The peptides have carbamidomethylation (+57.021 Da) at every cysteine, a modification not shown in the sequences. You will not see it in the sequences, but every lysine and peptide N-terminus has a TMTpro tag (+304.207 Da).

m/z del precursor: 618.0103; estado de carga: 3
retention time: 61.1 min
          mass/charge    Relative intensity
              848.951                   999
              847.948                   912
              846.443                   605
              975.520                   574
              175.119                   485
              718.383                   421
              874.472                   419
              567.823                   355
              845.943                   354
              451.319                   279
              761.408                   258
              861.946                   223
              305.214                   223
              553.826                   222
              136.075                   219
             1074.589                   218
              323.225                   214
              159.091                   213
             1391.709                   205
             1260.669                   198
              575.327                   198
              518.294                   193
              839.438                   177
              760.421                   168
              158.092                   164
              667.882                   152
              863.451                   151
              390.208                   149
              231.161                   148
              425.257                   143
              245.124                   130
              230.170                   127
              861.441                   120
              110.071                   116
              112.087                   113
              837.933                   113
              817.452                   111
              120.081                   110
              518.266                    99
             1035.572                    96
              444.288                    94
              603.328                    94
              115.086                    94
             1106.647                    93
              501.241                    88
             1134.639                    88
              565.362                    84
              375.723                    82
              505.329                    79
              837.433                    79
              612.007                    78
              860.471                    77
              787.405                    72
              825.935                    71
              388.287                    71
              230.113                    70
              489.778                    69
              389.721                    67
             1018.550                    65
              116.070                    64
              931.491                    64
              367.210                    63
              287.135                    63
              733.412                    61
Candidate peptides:
1) RMWVTGVVTQGASR (confidence 0.99)
Modified residues: only the fixed ones
Calculated mass: 1851.0110 Da
Taxon: Homo sapiens
Precursor neutral mass: 1851.009 Da
Order not shown by the fragments: V8-T9, A12-S13
Fragment annotation: 112.09 -> imm(R-NH3); 158.09 -> y1-NH3; 159.09 -> imm(W); 175.12 -> y1; 230.11 -> TQ internal; 231.16 -> b1++; 245.12 -> y2-NH3; 287.14 -> TQG internal; 305.21 -> cleaved tag; 389.72 -> b3++; 390.21 -> y4; 489.78 -> b5++; 501.24 -> y5-NH3; 518.27 -> y5; 518.29 -> b6++; 567.82 -> b7++; 575.33 -> b2-NH3; 612.01 -> parent-H2O+++; 667.88 -> b9++; 718.38 -> y7; 760.42 -> b11++; 761.41 -> b3-NH3; 817.45 -> y8; 860.47 -> b4-NH3; 874.47 -> y9; 975.52 -> y10; 1018.55 -> b6-NH3; 1035.57 -> b6; 1074.59 -> y11; 1106.65 -> a7; 1134.64 -> b7; 1260.67 -> y12; 1391.71 -> y13

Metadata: Sample from Homo sapiens. Protease used: trypsin. Spectra were acquired by HCD fragmentation; the instrument was Orbitrap Exploris 480.